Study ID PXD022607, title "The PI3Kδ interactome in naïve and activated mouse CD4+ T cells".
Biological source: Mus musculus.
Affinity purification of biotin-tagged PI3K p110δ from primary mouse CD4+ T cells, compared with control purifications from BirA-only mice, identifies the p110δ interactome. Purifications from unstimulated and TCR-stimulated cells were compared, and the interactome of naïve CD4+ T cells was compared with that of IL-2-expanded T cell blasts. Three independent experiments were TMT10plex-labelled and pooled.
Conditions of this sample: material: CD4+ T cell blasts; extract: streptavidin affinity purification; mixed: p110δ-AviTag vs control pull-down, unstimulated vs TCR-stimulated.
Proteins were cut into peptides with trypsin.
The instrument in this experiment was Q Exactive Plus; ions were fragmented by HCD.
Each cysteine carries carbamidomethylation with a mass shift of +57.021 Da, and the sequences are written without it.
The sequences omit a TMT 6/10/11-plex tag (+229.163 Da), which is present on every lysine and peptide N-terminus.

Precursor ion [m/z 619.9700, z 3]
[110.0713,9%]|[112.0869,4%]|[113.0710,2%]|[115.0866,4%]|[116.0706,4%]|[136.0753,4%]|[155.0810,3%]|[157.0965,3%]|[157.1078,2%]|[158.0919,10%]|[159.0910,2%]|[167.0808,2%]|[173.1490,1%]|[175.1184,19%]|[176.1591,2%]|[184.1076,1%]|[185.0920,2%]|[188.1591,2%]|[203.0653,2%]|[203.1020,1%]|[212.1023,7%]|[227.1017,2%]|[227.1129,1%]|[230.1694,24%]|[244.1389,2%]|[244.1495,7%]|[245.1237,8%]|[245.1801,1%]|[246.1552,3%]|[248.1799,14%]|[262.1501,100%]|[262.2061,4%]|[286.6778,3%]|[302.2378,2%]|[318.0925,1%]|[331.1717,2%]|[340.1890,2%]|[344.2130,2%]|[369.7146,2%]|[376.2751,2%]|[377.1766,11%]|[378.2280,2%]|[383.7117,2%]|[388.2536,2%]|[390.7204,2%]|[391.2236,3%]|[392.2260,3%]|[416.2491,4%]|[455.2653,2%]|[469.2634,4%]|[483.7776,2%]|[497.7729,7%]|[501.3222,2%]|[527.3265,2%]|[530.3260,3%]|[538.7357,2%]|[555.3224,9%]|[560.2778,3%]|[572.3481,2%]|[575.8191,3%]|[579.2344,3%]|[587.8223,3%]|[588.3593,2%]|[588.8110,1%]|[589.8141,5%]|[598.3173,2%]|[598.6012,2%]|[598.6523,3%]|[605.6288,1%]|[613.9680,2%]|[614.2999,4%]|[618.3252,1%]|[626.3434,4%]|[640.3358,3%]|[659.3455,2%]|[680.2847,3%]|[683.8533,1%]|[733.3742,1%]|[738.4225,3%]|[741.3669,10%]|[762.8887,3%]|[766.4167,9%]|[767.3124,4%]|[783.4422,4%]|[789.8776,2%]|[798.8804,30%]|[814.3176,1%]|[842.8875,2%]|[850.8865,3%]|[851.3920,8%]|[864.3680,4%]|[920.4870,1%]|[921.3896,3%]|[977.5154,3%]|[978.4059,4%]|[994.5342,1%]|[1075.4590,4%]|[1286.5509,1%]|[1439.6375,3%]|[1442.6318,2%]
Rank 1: WRPNPGGPSTSDDSR
Probability: 0.99
Molecular formula: C75[13C]4H121N24[15N]O27
Calculated mass: 1856.8968 Da
Share of listed intensity explained: 70%
From protein: Zinc finger CCHC-type and RNA-binding motif-containing protein 1 (Zcrb1, Q9CZ96)
Protein positions: 185-199
Organism: Mus musculus
Observed mass: 1856.888 Da
Residues whose order the peaks leave open: P3-N4
What each peak is:
y(1): 175.1184
y(2): 262.1501
y(3): 377.1766
y(5): 579.2344
y(6): 680.2847
y(7): 767.3124
y(8): 864.3680
y(9): 921.3896
y(10): 978.4059
y(11): 1075.4590
y(13): 1286.5509
b(1): 416.2491
b(2): 572.3481
b(2)^2: 286.6778
b(4): 783.4422
b(4)^2: 392.2260
b(6)^2: 469.2634
b(7): 994.5342
b(7)^2: 497.7729
b(9)^2: 589.8141
b(10)^2: 640.3358
b(11)^2: 683.8533
b(12)^2: 741.3669
b(13)^2: 798.8804
y(1)-18: 157.1078
y(1)-17: 158.0919
y(2)-18: 244.1389
y(2)-17: 245.1237
b(2)-17: 555.3224
b(4)-17: 766.4167
b(4)-17^2: 383.7117
b(6)-17: 920.4870
b(7)-17: 977.5154
b(13)-18^2: 789.8776
a(1): 388.2536
precursor-18^3: 613.9680
precursor-17^3: 614.2999
int. PG: 155.0810
int. PS-28: 157.0965
int. PS-18: 167.0808
int. PN-28: 184.1076
int. PS: 185.0920
int. SD: 203.0653
int. PN: 212.1023
int. SDD: 318.0925
imm. R-17: 112.0869
imm. W: 159.0910
intact tag: 230.1694